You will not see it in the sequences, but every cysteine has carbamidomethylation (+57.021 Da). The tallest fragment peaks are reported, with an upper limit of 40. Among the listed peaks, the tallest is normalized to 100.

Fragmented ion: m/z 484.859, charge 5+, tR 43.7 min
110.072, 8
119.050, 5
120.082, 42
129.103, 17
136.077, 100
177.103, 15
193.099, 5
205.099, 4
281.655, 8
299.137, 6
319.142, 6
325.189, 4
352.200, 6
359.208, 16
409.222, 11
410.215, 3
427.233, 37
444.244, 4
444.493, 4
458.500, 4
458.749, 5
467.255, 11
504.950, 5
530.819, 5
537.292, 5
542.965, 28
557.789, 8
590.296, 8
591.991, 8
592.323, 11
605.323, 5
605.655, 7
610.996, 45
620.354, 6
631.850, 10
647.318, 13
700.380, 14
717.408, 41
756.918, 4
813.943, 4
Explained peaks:
620.354: y5
717.408: y6 +P
359.208: y6(2+)
530.819: y9(2+) +KSK
631.850: y11(2+) +SD
700.380: y12(2+) +H
467.255: y12(3+)
756.918: y13(2+) +L
504.950: y13(3+)
813.943: y14(2+) +N
542.965: y14(3+)
591.991: y15(3+) +F
610.996: y16(3+) +G
427.233: b5
590.296: b6 +Y
647.318: b7 +G
352.200: b4-H2O
409.222: b5-H2O
177.103: int(GF-CO)
205.099: int(GF)
299.137: int(GPSG)
319.142: int(GFN)
110.072: immonium H
120.082: immonium F
136.077: immonium Y
592.323: y15(3+) 13C
Peptide call: KGPSGYGFNLHSDKSKPGQFIR
Estimated confidence: probable
Molecular formula: C109H166N32O31 | Matched intensity: 85% | From protein: Na(+)/H(+) exchange regulatory cofactor NHE-RF1 (NHERF1, O14745) | Taxon: Homo sapiens | Neutral mass: 2419.259 Da | Order not shown by the fragments: K1-G5, S12-D13, K14-K16, G18-R22

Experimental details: Sample source (organism): Homo sapiens. Conditions of this sample: extract: whole proteome; method: triplex SILAC (light/medium/heavy), basic reversed-phase fractionation, Q Exactive; silac mix: light DMSO, medium lenalidomide 1 uM, heavy lenalidomide 10 uM; fraction: 24. Digestion enzyme: trypsin. Fragmentation | HCD.